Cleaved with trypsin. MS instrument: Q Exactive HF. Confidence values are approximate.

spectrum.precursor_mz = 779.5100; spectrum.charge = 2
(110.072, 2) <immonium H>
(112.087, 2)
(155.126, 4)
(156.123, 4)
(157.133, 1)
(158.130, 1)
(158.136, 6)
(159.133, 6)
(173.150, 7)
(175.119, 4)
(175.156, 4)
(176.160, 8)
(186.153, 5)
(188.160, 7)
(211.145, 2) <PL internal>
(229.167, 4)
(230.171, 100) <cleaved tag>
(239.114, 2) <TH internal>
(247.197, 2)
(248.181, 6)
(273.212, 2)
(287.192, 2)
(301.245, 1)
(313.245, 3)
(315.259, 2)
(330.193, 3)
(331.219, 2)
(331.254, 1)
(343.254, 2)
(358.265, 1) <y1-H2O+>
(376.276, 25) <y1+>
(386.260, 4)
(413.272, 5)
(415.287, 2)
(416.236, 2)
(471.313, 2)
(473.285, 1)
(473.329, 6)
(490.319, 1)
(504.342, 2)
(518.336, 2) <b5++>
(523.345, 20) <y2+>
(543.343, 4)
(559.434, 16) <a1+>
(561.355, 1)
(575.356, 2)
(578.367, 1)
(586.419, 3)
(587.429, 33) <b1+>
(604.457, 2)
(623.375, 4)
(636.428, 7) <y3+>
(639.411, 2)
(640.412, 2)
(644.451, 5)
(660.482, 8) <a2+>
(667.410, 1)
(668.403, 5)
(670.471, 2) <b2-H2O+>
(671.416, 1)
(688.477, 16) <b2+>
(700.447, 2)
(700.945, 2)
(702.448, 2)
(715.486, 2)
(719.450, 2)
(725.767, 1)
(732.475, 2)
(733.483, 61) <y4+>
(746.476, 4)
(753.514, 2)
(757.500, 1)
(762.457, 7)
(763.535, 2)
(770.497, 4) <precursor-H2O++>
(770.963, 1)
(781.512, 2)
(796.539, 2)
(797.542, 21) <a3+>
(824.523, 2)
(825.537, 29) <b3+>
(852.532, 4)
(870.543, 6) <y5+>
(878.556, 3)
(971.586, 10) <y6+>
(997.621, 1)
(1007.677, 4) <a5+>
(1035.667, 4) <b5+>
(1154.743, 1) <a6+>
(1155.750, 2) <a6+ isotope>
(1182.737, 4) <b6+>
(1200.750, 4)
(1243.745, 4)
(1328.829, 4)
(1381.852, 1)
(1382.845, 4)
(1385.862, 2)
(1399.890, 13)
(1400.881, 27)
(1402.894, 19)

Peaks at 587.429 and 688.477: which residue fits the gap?
The spacing of 101.048 matches threonine (T), whose residue mass is 101.048.

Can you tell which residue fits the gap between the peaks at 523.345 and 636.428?
A difference of 113.083 is observed; it matches leucine or isoleucine (L/I), residue mass 113.084.

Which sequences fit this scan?
1. [+229.1629]-K[+229.1629]THPLFK[+229.1629], probability 99%

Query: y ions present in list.
y1, y2, y3, y4, y5 and y6.

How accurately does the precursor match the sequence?
Using the theoretical m/z of 779.5078, one obtains an error of +2.8 ppm.

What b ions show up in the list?
b1, b2, b3, b5 and b6.

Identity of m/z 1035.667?
Identity of m/z 1035.667: b5+ - the first 5 residues (KTHPL), charge 1+.